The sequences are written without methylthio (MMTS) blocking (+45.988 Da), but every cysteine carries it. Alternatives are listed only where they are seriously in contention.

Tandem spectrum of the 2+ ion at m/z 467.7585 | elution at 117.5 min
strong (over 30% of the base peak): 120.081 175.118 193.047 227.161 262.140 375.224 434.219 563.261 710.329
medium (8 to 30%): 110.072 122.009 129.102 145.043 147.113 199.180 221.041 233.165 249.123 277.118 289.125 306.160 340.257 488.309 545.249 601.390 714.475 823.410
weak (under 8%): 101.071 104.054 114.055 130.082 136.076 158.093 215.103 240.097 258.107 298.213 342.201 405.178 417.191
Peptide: CALLILDK - confident
Mass error: -0.3 ppm
Bonds covered: 6 of 7
Taxon: Gallus gallus
Observed mass: 933.502 Da
What each peak is: y(1) = 147.113, y(2) = 262.140, y(3) = 375.224, y(4) = 488.309, y(5) = 601.390, y(6) = 714.475, b(2) = 221.041, y(1)-H2O = 129.102, a(1) = 122.009, a(2) = 193.047, int(ALL) = 298.213, int(LLI) = 340.257, int(ILD) = 342.201

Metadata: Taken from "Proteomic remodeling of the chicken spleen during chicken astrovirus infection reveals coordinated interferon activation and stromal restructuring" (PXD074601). This sample is of Gallus gallus origin. Sample conditions: strain: specific-pathogen-free White Leghorn; material: spleen; time: 4 days post-infection. Protein cleavage by trypsin. Analysis was carried out on Q Exactive.